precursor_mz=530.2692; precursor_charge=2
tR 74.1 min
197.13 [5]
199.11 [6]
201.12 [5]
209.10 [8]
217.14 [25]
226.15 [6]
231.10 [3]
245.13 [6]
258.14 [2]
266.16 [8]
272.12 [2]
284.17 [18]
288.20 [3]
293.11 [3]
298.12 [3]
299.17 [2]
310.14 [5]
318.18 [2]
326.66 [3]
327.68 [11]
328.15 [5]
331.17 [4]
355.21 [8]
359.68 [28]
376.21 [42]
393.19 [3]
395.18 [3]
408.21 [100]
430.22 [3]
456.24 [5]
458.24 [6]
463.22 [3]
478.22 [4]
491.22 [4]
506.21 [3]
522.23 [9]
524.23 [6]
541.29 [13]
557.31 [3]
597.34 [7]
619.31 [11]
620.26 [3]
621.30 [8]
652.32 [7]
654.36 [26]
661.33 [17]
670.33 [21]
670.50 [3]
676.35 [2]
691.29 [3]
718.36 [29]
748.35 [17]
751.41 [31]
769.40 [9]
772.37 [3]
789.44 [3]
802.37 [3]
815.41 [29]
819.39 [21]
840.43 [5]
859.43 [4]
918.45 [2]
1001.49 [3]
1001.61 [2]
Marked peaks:
393.19: y3
522.23: y4
621.30: y5
718.36: y6
359.68: y6(2+)
815.41: y7
408.21: y7(2+)
245.13: b2
458.24: y4-64
557.31: y5-64
654.36: y6-64
327.68: y6-64(2+)
751.41: y7-64
376.21: y7-64(2+)
217.14: a2
Assignment: IMPPVEAM[+15.9949]R
Assignment confidence: 99%
Monoisotopic mass: 1058.5253 Da; Mass error: -1.3 ppm; Matched intensity: 55%; Bond coverage: 5 of 8; From protein: Isocitrate dehydrogenase [NADP] (icd, Q8KFH5)
Another precursor seems to contribute: KPTEYEAVEWAHK/3 at m/z 529.93, with b2 226.15, y2 284.17, y3 355.21, b4 456.24, y4 541.29, b5 619.31, y5 670.33, b6 748.35, y6 769.40, b7 819.39, y7 840.43, b8 918.45

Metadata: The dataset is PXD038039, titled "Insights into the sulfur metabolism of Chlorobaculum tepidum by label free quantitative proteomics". Organism(s): Chlorobaculum tepidum TLS. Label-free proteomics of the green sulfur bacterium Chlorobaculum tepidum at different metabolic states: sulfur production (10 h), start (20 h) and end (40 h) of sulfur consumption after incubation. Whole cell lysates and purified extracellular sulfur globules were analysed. Recorded for this sample: material: whole cell lysate; time: 20 hours post incubation. Proteolytic enzyme: trypsin. The method of fragmentation was HCD.